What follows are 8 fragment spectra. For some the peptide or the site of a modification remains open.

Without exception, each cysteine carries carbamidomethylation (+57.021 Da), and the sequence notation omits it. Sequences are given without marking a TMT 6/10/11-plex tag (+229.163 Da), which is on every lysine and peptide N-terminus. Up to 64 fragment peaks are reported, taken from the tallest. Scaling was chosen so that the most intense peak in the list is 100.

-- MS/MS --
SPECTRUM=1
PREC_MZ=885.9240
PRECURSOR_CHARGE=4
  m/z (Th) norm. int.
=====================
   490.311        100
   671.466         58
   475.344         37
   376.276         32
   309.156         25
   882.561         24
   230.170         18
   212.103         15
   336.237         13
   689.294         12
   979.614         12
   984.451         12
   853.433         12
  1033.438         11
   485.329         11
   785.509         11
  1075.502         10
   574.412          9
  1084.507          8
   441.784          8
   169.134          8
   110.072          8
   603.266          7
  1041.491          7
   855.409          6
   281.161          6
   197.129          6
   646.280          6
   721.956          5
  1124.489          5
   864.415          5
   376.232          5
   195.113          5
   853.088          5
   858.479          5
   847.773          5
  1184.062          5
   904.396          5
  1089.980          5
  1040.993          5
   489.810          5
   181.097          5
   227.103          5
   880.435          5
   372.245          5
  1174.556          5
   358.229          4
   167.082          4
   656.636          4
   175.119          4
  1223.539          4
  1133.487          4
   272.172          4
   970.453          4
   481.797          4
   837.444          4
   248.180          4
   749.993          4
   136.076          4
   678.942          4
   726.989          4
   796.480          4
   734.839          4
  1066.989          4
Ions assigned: 110.072 immonium H, 169.134 internal PV-CO, 195.113 internal PP, 197.129 internal PV, 212.103 internal PN, 230.170 intact tag, 309.156 internal PPN, 336.237 y4++, 358.229 b1, 376.276 y1, 441.784 y6++, 475.344 y2, 481.797 y7-NH3++, 490.311 y7++, 574.412 y3, 671.466 y4, 678.942 b12+++, 721.956 b13+++, 734.839 b8-H3PO4++, 785.509 y5, 882.561 y6, 904.396 b11-H3PO4++, 979.614 y7, 1033.438 b13-H3PO4++, 1089.980 b14-H3PO4++, 1133.487 b15-H3PO4++
Assignment: QKS[+79.9663]NS[+79.9663]QCDSHDEEISPTPPNPVVK
How sure: fair
Not ruled out: QKSNS[+79.9663]QCDS[+79.9663]HDEEISPTPPNPVVK (speculative); QKS[+79.9663]NSQCDS[+79.9663]HDEEISPTPPNPVVK (speculative)
The fragments leave the site open.

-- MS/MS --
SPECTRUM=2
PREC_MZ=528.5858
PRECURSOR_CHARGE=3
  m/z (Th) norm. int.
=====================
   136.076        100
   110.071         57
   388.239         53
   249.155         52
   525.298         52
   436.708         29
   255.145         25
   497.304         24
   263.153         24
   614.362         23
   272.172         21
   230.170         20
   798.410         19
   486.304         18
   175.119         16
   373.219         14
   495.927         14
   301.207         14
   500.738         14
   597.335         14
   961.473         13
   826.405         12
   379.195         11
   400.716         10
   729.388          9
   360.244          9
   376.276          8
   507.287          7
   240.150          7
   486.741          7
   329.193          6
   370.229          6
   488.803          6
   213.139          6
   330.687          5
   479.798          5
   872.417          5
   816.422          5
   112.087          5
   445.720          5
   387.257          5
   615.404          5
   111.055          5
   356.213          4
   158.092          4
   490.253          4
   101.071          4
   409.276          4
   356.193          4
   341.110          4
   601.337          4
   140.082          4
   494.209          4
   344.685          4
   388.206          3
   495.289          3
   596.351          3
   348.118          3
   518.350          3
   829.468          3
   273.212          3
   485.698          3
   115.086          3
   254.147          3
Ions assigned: 101.071 immonium Q, 110.071 immonium H, 112.087 immonium R-NH3, 136.076 immonium Y, 158.092 y1-NH3, 175.119 y1, 230.170 intact tag, 254.147 b3-H2O++, 255.145 y2-NH3, 263.153 b3++, 272.172 y2, 273.212 a1, 301.207 b1, 344.685 b4++, 356.193 y3-NH3, 360.244 a2, 370.229 b2-H2O, 373.219 y3, 379.195 b5-H3PO4++, 388.239 b2, 436.708 b6-H3PO4++, 485.698 b6++, 486.304 y4, 495.927 prec-H3PO4+++, 497.304 a3, 500.738 b7-H3PO4++, 507.287 b3-H2O, 525.298 b3, 596.351 y5-H2O, 597.335 y5-NH3, 614.362 y5, 729.388 y6, 798.410 y7-H3PO4, 872.417 b6-H3PO4, 961.473 y8-H3PO4
Assignment: ASHYS[+79.9663]DQLTPR
How sure: firm

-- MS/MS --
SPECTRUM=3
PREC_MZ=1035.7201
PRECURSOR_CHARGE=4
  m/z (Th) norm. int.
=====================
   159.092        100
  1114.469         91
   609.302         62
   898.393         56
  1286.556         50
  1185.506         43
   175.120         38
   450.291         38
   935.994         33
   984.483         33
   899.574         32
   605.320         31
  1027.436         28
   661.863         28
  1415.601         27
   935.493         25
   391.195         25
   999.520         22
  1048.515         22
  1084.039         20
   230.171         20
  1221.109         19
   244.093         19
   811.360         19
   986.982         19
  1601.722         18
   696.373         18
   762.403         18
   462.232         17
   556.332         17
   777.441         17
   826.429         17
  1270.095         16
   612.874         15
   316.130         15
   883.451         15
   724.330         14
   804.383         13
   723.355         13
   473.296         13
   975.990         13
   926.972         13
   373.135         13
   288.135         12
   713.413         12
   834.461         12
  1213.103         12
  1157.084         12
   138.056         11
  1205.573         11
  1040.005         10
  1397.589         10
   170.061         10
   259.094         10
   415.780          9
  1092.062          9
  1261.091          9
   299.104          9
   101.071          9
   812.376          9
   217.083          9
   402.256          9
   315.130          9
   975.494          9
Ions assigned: 101.071 immonium Q, 159.092 immonium W, 175.120 y1, 217.083 internal SE, 230.171 intact tag, 244.093 internal DQ, 259.094 internal EE, 288.135 internal EW-CO, 315.130 internal DQA, 316.130 internal EW, 373.135 internal NEE, 391.195 y3, 402.256 b2, 415.780 b4++, 450.291 b5-H3PO4++, 462.232 y4, 473.296 b3, 556.332 b7-H3PO4++, 605.320 b7++, 609.302 y5, 612.874 b8-H3PO4++, 661.863 b8++, 696.373 b9-H2O++, 713.413 b10-H3PO4++, 724.330 y6, 762.403 b10++, 777.441 b11-H3PO4++, 811.360 y7, 826.429 b11++, 834.461 b12-H3PO4++, 883.451 b12++, 898.393 y8, 899.574 b5-H3PO4, 926.972 b13++, 935.493 b14-H3PO4++, 935.994 b14-H3PO4++ 13C, 984.483 b14++, 999.520 b15-H3PO4++, 1027.436 y9, 1040.005 b15-NH3++, 1048.515 b15++, 1084.039 b16++, 1092.062 b17-H3PO4++, 1114.469 y10, 1185.506 y11, 1205.573 b18++, 1221.109 b19-H3PO4++, 1261.091 b19-H2O++, 1270.095 b19++, 1286.556 y12, 1397.589 y13-H2O, 1415.601 y13
Assignment: TAAKS[+79.9663]PDLSNQNSDQANEEWETASESSDFASER
How sure: firm

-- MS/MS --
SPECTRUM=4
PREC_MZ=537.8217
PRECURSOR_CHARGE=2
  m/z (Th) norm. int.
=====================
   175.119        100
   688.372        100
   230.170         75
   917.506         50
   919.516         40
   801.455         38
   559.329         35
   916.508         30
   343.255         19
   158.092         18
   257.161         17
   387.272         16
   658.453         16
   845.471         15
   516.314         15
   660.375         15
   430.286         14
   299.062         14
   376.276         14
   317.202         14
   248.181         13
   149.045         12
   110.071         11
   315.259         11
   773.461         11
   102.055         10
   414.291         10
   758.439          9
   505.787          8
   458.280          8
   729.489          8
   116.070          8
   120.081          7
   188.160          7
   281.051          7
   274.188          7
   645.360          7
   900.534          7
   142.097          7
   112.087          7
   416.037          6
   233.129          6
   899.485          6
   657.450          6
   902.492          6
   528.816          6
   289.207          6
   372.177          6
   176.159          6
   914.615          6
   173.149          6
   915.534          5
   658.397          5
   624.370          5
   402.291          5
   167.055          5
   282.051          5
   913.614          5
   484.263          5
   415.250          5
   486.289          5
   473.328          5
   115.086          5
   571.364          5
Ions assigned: 102.055 immonium E, 112.087 immonium R-NH3, 158.092 y1-NH3, 175.119 y1, 230.170 intact tag, 257.161 y2-NH3, 274.188 y2, 289.207 a1, 317.202 b1, 372.177 internal IEE, 387.272 y3, 402.291 a2, 430.286 b2, 516.314 y4, 528.816 prec-H2O++, 559.329 b3, 645.360 y5, 660.375 a4, 688.372 b4, 758.439 y6, 773.461 a5, 801.455 b5
Assignment: SIEEIVR
How sure: firm

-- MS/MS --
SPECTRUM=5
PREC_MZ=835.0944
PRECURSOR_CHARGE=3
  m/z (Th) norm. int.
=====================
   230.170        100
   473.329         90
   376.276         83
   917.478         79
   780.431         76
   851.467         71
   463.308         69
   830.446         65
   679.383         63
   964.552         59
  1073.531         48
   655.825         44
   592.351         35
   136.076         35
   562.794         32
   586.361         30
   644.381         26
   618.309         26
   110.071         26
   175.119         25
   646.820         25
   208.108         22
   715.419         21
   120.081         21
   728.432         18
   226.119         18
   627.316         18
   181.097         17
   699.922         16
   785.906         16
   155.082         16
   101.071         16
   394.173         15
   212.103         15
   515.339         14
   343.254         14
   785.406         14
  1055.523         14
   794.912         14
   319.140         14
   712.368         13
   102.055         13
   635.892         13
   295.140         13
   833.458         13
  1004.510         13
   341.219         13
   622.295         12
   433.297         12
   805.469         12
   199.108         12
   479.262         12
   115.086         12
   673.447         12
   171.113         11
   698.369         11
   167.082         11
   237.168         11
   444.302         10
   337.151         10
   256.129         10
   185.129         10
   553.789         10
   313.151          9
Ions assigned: 102.055 immonium E, 171.113 internal GI, 181.097 internal PT-H2O, 185.129 internal LA, 199.108 internal PT, 230.170 intact tag, 256.129 internal PTG, 343.254 b1, 376.276 y1, 444.302 b2, 463.308 y2, 515.339 b3, 592.351 y3, 644.381 b4, 679.383 y4, 715.419 b5, 780.431 y5, 830.446 b6, 833.458 y6-H2O, 851.467 y6, 917.478 b7, 964.552 y7, 1004.510 b8, 1073.531 b9-H3PO4
Assignment: LTAEADSSS[+79.9663]PTGILATSESK
How sure: good
Not ruled out: LTAEADSSSPT[+79.9663]GILATSESK (speculative)
The fragments leave the site open.

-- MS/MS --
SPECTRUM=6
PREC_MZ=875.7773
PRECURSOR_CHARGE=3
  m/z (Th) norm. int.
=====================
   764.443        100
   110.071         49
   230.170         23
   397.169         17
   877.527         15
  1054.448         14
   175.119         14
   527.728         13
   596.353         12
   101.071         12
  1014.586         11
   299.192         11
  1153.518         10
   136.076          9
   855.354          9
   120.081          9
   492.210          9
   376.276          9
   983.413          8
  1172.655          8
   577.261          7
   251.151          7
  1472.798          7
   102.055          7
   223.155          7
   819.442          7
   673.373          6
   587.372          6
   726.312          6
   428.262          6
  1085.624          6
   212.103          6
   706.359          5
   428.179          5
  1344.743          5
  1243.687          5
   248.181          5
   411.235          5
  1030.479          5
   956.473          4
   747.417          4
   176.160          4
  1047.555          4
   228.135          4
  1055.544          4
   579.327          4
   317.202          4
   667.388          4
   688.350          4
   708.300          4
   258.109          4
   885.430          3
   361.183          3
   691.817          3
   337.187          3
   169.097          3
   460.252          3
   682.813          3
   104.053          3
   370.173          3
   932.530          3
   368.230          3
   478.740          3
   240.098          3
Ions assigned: 101.071 immonium Q, 102.055 immonium E, 104.053 immonium M, 110.071 immonium H, 169.097 internal PA, 175.119 y1, 223.155 internal HL-CO, 228.135 internal VQ, 230.170 intact tag, 240.098 internal EQ-H2O, 251.151 internal HL, 258.109 internal EQ, 337.187 internal PAPA, 397.169 b1, 411.235 y4-NH3, 428.262 y4, 577.261 b3-H2O, 579.327 y6-NH3, 596.353 y6, 667.388 y7, 708.300 b4-H2O, 726.312 b4, 747.417 y8-NH3, 764.443 y8, 855.354 b5, 877.527 y9, 885.430 b6-H3PO4, 956.473 b7-H3PO4, 983.413 b6, 1014.586 y10, 1054.448 b7, 1055.544 b8-H3PO4, 1085.624 y11, 1153.518 b8, 1172.655 y12, 1243.687 y13, 1344.743 y14, 1472.798 y15
Assignment: S[+79.9663]PTMEQAVQTASAHLPAPAPVGR
How sure: firm

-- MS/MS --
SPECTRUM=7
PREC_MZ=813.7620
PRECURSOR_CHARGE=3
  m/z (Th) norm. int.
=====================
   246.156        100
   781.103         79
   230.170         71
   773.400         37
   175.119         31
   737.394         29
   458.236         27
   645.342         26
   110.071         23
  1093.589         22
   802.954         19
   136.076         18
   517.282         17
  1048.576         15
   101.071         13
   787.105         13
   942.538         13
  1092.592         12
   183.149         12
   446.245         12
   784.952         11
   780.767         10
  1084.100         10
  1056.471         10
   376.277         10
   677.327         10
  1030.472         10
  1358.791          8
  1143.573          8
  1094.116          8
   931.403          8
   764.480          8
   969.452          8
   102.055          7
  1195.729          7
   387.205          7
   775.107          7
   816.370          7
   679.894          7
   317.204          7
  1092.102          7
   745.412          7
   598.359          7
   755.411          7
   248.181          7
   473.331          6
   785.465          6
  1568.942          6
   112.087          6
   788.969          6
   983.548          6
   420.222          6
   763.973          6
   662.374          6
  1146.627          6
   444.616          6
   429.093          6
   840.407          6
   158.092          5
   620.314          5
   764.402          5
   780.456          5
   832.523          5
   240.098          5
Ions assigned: 101.071 immonium Q, 102.055 immonium E, 112.087 immonium R-NH3, 136.076 immonium Y, 158.092 y1-NH3, 175.119 y1, 230.170 intact tag, 246.156 y2, 317.204 b1, 446.245 b2, 458.236 y4, 517.282 b3, 598.359 y9-H3PO4++, 645.342 b4, 737.394 y7-H3PO4, 773.400 b5, 781.103 prec-H3PO4+++, 784.952 y12-H3PO4++, 802.954 b10++, 942.538 b13-H3PO4++, 1048.576 b15-H3PO4++, 1084.100 b16-H3PO4++
Assignment: SEAQQPIYTKPLS[+79.9663]PDAR
How sure: firm

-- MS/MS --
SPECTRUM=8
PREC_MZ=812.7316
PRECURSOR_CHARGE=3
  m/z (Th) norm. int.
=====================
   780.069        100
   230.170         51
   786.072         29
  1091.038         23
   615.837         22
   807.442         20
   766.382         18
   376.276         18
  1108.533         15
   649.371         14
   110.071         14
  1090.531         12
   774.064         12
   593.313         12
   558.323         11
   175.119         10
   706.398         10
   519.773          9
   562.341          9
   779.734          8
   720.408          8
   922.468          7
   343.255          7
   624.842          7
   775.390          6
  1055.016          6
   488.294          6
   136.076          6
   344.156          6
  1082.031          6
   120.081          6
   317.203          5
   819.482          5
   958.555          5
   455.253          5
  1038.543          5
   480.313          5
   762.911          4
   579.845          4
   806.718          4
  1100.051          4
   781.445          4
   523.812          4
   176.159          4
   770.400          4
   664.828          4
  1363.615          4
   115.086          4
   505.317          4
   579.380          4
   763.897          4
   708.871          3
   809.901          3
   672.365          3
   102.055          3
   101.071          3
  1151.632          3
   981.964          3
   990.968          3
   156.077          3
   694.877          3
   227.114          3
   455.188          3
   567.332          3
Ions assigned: 102.055 immonium E, 120.081 immonium F, 230.170 intact tag, 317.203 b1, 376.276 y1, 488.294 b6++, 505.317 y2, 523.812 b7++, 558.323 b8-H3PO4++, 562.341 y3, 593.313 b3, 615.837 b9-H3PO4++, 649.371 y4, 664.828 b9++, 706.398 b4, 708.871 b11-H3PO4++, 720.408 y5, 766.382 b12-H3PO4++, 780.069 prec-H3PO4+++, 806.718 prec-H2O+++, 807.442 y6, 809.901 b13-H3PO4++, 819.482 b5, 922.468 y7, 958.555 b6-NH3, 981.964 b17-H3PO4++, 1090.531 y9-H2O, 1108.533 y9, 1363.615 y12-H3PO4
Assignment: SFEILRAS[+79.9663]DGEDSASGEK
How sure: firm

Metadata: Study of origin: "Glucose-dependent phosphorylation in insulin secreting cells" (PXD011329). Organism: Rattus norvegicus. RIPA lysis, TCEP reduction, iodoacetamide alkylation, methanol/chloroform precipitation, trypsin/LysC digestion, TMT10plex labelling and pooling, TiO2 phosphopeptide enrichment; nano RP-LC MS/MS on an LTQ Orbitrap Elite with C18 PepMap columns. The peptides come from proteins digested with trypsin. Spectra were acquired on LTQ Orbitrap Elite.